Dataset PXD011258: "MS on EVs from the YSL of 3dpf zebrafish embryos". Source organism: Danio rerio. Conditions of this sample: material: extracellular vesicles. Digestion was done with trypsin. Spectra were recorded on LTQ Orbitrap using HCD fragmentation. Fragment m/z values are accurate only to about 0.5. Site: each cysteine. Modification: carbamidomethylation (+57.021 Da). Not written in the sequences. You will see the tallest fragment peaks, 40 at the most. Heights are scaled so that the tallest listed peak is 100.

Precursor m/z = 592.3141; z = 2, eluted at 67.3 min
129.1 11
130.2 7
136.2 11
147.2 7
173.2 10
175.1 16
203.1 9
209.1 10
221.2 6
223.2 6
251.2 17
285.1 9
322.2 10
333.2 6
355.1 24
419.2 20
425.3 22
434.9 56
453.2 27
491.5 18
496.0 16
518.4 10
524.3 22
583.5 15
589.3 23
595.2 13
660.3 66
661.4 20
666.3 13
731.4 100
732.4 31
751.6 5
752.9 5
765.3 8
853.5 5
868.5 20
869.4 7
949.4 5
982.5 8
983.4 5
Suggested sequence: SDLHAAAVPFR
Posterior probability: 99%
Modified residues: none
Elemental formula: C53H82N16O15
Error: -0.8 ppm
Matched intensity: 75%
Cleavages seen: 8 of 10
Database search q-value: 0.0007
Order taken from the database: S1-D2, F10-R11
Matched peaks:
175.1	y1 or a2
203.1	b2
322.2	y2
419.2	y3
425.3	a4
434.9	y8^2
453.2	b4
491.5	y9^2
518.4	y4
524.3	b5
583.5	parent-18^2
589.3	y5
595.2	b6
660.3	y6
661.4	y6+i
666.3	b7
731.4	y7
732.4	y7+i
765.3	b8
868.5	y8
869.4	y8+i